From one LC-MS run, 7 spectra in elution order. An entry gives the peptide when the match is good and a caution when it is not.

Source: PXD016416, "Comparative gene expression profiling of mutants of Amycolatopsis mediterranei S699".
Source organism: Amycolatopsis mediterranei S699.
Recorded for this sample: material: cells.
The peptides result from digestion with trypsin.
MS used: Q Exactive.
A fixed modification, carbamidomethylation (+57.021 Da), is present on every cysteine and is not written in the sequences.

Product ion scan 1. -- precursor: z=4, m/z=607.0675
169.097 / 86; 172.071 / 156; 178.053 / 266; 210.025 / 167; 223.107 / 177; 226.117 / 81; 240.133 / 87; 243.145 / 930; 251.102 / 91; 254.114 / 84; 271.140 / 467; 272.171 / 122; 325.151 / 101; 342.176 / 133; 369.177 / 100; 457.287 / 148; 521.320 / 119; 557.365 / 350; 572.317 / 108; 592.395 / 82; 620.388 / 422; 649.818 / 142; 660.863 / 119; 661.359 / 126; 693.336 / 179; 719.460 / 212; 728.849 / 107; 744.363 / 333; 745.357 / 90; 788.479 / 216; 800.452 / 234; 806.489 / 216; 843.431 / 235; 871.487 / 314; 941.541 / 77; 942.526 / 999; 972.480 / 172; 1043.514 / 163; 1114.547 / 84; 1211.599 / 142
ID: GPRPIVVSYASSPAAEVGDDGKPR
Assignment confidence: near certain, 99%
Also possible: none
PTMs: none
Cleavages seen: 16 of 23
Peak assignments:
- 240.13: PAA internal
- 272.17: y2
- 369.18: PAAE internal
- 457.29: y4
- 521.32: b5
- 572.32: y5
- 592.40: a6
- 620.39: b6
- 649.82: y13^2+
- 693.34: y14^2+
- 719.46: b7
- 728.85: y15^2+
- 744.36: y7
- 788.48: b8-H2O
- 806.49: b8
- 843.43: y8
- 972.48: y9
- 1043.51: y10
- 1114.55: y11
- 1211.60: y12

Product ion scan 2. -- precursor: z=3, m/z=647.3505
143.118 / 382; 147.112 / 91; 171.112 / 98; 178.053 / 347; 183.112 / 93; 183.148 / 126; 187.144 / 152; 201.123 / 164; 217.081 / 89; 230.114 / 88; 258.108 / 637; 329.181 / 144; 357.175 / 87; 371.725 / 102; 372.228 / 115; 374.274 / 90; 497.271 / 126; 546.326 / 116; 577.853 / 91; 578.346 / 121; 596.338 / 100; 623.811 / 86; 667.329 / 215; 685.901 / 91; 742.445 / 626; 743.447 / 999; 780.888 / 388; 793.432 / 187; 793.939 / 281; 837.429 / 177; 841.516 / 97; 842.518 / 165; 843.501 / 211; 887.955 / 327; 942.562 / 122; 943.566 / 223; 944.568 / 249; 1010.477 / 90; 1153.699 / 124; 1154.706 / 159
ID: GAEVTDTGGPITVPVGDKVK
Assignment confidence: very likely, 90%
Also possible: none
PTMs: none
Cleavages seen: 8 of 19
Peak assignments:
- 147.11: y1
- 230.11: a3
- 258.11: b3
- 329.18: a4
- 357.18: b4
- 371.73: y7^2+
- 374.27: y3
- 497.27: PVGDK internal
- 546.33: y5
- 596.34: PVGDKV internal
- 742.45: y7
- 841.52: y8
- 942.56: y9

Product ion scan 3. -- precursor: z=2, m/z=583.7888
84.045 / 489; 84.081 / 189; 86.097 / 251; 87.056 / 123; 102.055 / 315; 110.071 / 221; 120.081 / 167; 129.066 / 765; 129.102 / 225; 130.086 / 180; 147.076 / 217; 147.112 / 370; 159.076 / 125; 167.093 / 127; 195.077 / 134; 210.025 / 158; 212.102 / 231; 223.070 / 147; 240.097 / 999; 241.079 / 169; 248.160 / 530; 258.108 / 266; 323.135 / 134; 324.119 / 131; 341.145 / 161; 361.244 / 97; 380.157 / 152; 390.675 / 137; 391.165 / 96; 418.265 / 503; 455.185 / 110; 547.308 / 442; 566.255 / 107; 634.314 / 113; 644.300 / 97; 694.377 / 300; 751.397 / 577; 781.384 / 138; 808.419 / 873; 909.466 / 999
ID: EQTGGFEGLTK
Assignment confidence: near certain, 99%
Also possible: none
PTMs: none
Cleavages seen: 9 of 10
Peak assignments:
- 84.05: immonium E-H2O
- 84.08: immonium K-NH3
- 86.10: immonium L/I
- 102.06: a1
- 120.08: immonium F
- 129.10: y1-H2O
- 130.09: y1-NH3
- 147.11: y1
- 159.08: TG internal
- 240.10: b2-H2O
- 241.08: b2-NH3
- 248.16: y2
- 258.11: b2
- 341.15: b3-H2O
- 361.24: y3
- 418.27: y4
- 455.19: b5-H2O
- 547.31: y5
- 694.38: y6
- 751.40: y7
- 808.42: y8
- 909.47: y9

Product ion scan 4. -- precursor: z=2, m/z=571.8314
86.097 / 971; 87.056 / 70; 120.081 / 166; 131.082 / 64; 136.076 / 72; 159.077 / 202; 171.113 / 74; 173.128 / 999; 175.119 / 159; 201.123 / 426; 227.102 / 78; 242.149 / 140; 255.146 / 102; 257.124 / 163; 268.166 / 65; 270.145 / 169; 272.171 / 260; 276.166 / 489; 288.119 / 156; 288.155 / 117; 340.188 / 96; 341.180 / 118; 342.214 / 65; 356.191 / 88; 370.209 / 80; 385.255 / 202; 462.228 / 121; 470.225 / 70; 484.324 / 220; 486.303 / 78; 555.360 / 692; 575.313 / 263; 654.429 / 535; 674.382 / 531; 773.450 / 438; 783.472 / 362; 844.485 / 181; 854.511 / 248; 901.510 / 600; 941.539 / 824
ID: GAIGAVVLADTR
Assignment confidence: likely, 65%
Also possible: GALGAVVLADTR (long shot, 35%)
Peak assignments (top candidate):
- 86.10: immonium L/I
- 175.12: y1
- 242.15: b3
- 276.17: y2
- 288.12: ADT internal
- 342.21: a5
- 370.21: b5
- 462.23: y4
- 575.31: y5
- 674.38: y6
- 773.45: y7
- 844.49: y8
- 901.51: y9
Apparently also in the isolation window: SLSAEVAVIPR (2+, m/z 571.33): b2 201.12, y2 272.17, b3 288.16, y3 385.26, y4 484.32, y5 555.36, y6 654.43, y7 783.47, y8 854.51, y9 941.54

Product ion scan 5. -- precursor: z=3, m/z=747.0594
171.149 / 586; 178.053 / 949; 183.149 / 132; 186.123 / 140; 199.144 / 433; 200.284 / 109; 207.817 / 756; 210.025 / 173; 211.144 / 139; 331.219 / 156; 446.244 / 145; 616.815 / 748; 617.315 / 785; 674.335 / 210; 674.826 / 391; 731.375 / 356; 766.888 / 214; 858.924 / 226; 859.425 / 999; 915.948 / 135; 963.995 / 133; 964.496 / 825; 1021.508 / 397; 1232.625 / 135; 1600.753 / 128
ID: VVNPLGQAIDGLGDIETTDRR
Assignment confidence: very likely, 90%
Also possible: none
PTMs: none
Cleavages seen: 7 of 20
Peak assignments:
- 171.15: a2
- 199.14: b2
- 331.22: y2
- 446.24: y3
- 616.82: y11^2+
- 617.32: y11^2+ 13C
- 674.34: y12^2+
- 858.92: y16^2+
- 964.00: y18^2+
- 1232.63: y11

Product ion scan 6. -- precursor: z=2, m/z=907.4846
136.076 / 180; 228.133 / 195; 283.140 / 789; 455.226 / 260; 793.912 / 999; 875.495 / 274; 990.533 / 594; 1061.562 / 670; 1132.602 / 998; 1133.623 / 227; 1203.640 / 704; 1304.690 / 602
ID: LNPGQTAAADIQFVNVR
Assignment confidence: very likely, 90%
Also possible: none
PTMs: none
Cleavages seen: 7 of 16
Peak assignments:
- 228.13: b2
- 283.14: PGQ internal
- 793.91: y15^2+
- 875.50: y7
- 990.53: y8
- 1061.56: y9
- 1132.60: y10
- 1203.64: y11
- 1304.69: y12

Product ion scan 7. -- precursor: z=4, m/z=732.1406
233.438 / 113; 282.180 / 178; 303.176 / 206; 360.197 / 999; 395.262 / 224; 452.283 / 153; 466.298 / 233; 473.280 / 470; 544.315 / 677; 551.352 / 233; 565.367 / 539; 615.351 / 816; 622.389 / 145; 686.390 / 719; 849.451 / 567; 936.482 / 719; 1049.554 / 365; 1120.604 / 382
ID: GVPALIAVEQDASGNAQALALSYAAAIGGAR
Assignment confidence: very likely, 90%
Also possible: none
PTMs: none
Cleavages seen: 11 of 30
Peak assignments:
- 282.18: PAL internal
- 303.18: y3
- 360.20: y4
- 395.26: PALI internal
- 466.30: PALIA internal
- 473.28: y5
- 544.32: y6
- 551.35: b6
- 565.37: PALIAV internal
- 615.35: y7
- 622.39: b7
- 686.39: y8
- 849.45: y9
- 936.48: y10
- 1120.60: y12